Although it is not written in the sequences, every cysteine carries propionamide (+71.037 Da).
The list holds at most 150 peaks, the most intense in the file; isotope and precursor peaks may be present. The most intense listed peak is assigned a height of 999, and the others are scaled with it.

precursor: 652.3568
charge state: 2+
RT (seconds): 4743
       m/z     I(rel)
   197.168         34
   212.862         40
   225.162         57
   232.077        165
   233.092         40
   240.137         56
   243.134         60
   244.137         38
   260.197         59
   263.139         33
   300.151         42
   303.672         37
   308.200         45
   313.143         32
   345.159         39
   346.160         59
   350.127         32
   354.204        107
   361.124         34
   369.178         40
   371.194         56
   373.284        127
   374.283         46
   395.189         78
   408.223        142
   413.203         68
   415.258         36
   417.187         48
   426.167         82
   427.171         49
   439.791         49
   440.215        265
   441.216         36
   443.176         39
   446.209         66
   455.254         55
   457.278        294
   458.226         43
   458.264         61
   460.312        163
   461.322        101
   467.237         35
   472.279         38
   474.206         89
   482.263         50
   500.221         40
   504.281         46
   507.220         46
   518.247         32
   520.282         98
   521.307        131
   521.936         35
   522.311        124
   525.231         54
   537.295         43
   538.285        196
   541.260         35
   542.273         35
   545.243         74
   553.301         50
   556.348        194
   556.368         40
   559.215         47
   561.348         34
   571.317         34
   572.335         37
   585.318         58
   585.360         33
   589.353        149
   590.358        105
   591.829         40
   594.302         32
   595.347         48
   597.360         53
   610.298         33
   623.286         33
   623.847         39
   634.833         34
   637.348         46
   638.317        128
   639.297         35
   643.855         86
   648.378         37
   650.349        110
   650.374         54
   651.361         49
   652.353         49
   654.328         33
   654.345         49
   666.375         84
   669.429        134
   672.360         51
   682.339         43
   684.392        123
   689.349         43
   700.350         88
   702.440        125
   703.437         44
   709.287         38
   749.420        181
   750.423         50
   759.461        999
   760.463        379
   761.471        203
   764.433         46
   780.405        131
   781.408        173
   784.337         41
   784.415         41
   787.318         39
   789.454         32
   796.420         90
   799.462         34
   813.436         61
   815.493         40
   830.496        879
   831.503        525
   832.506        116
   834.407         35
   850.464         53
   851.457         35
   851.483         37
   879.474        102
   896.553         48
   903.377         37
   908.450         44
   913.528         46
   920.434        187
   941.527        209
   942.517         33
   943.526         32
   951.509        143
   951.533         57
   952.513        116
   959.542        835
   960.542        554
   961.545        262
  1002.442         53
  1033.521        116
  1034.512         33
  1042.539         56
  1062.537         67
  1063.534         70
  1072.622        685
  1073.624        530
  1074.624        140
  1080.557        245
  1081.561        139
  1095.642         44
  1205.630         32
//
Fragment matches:
260.197,y2 +LK
373.284,y3 +L
460.312,y4 +S
589.353,y5 +E
702.440,y6 +L
759.461,y7 +G
830.496,y8 +A
959.542,y9 +E
1072.622,y10 +L
623.847,y11^2 +C
232.077,b2 +GC
345.159,b3 +L
474.206,b4 +E
545.243,b5 +A
572.335,y5-NH3
941.527,y9-H2O
942.517,y9-NH3
446.209,a4
652.353,precursor^2
243.134,int LE
371.194,int LEAG
374.283,y3 13C
590.358,y5 13C
703.437,y6 13C
760.463,y7 13C
761.471,y7 13C2
831.503,y8 13C
832.506,y8 13C2
943.526,y9-NH3 13C
960.542,y9 13C
961.545,y9 13C2
1073.624,y10 13C
1074.624,y10 13C2
Hits: {"GCLEAGLESLLK": "almost certain, 99%"}
Mods: only the fixed ones
Molecular formula: C56H98N14O19S
Theoretical neutral mass: 1302.6853 Da
Error: +10.5 ppm
Explained intensity: 50%
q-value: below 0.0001
Protein match: F-box only protein 41 (FBXO41, Q8TF61)
Residues: 642-653
Protein's organism: Homo sapiens

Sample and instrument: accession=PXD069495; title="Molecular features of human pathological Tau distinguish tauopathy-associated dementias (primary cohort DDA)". The origin of the sample is Homo sapiens. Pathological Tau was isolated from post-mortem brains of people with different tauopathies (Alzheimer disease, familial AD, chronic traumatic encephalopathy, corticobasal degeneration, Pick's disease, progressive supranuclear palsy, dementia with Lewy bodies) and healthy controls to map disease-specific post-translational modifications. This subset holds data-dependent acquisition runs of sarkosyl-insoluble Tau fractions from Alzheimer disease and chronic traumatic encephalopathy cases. Conditions of this sample: material: cerebral cortex; clinical group: chronic traumatic encephalopathy; extract: sarkosyl-insoluble fraction. The protease used was trypsin. For these measurements the instrument was timsTOF Pro.